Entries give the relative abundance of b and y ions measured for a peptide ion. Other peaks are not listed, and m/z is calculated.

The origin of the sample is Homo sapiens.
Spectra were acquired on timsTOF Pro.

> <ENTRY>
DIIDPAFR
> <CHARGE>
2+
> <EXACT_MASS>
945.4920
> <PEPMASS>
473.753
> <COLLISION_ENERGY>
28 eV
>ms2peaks
m=718.388 i=70 "y6" | m=605.304 i=96 "y5" | m=490.277 i=100 "y4" | m=393.224 i=80 "y3"
m=322.187 i=76 "y2"

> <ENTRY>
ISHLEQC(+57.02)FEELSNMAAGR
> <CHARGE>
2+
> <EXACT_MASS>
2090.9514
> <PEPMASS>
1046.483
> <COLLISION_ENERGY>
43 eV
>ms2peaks
m=1224.568 i=22 "y11" | m=1015.467 i=60 "b8" | m=948.457 i=34 "y9" | m=868.398 i=27 "b7"
m=819.414 i=36 "y8" | m=708.367 i=27 "b6" | m=706.330 i=44 "y7" | m=580.309 i=22 "b5"
m=505.255 i=81 "y5" | m=451.266 i=29 "b4" | m=338.182 i=100 "b3"

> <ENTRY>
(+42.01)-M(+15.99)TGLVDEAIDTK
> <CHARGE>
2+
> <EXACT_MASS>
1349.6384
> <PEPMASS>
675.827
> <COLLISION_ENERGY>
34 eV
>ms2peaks
m=1060.552 i=41 "y10" | m=1003.531 i=42 "y9" | m=890.447 i=32 "y8" | m=791.378 i=88 "y7"
m=676.351 i=42 "y6" | m=547.309 i=100 "y5" | m=476.271 i=44 "y4" | m=363.187 i=57 "y3"

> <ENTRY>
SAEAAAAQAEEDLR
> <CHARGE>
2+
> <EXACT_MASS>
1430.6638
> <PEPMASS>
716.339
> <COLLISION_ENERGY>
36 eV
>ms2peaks
m=1144.559 i=35 "y11" | m=1144.475 i=42 "b12" | m=1073.522 i=52 "y10" | m=1002.485 i=68 "y9"
m=931.448 i=84 "y8" | m=860.411 i=78 "y7" | m=732.352 i=88 "y6" | m=700.326 i=89 "b8"
m=661.315 i=100 "y5" | m=572.267 i=84 "b7" | m=532.273 i=59 "y4" | m=501.230 i=77 "b6"
m=430.193 i=58 "b5" | m=403.230 i=78 "y3" | m=288.119 i=84 "b3"

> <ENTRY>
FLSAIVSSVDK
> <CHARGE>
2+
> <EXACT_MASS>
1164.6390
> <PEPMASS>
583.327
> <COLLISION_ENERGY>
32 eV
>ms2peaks
m=1019.541 i=4 "b10" | m=1018.578 i=13 "y10" | m=905.494 i=100 "y9" | m=904.514 i=1 "b9"
m=818.462 i=13 "y8" | m=805.445 i=2 "b8" | m=747.425 i=26 "y7" | m=634.341 i=59 "y6"
m=631.381 i=1 "b6" | m=535.272 i=34 "y5" | m=532.313 i=3 "b5" | m=448.240 i=10 "y4"
m=419.229 i=4 "b4" | m=361.208 i=2 "y3" | m=348.192 i=15 "b3" | m=262.140 i=10 "y2"
m=261.160 i=11 "b2"

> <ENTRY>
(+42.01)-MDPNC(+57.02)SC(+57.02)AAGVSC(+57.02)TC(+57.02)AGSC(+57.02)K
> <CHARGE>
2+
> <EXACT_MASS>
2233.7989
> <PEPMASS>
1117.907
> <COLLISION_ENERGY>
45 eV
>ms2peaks
m=1328.539 i=18 "y13" | m=1257.502 i=4 "y12" | m=1205.438 i=25 "b11" | m=1186.465 i=37 "y11"
m=1129.443 i=10 "y10" | m=1106.370 i=38 "b10" | m=1049.349 i=23 "b9" | m=1030.375 i=48 "y9"
m=978.311 i=23 "b8" | m=943.343 i=23 "y8" | m=783.312 i=40 "y7" | m=747.244 i=11 "b6"
m=682.265 i=100 "y6" | m=660.212 i=37 "b5" | m=522.234 i=24 "y5" | m=451.197 i=53 "y4"
m=307.143 i=31 "y2"

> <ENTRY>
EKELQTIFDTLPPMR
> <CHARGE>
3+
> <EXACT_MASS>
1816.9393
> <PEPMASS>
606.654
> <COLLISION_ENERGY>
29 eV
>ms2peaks
m=976.492 i=56 "y8" | m=829.424 i=30 "y7" | m=729.378 i=94 "b6" | m=714.397 i=56 "y6"
m=628.330 i=66 "b5" | m=613.349 i=58 "y5" | m=500.271 i=64 "b4" | m=500.265 i=100 "y4"
m=403.212 i=66 "y3"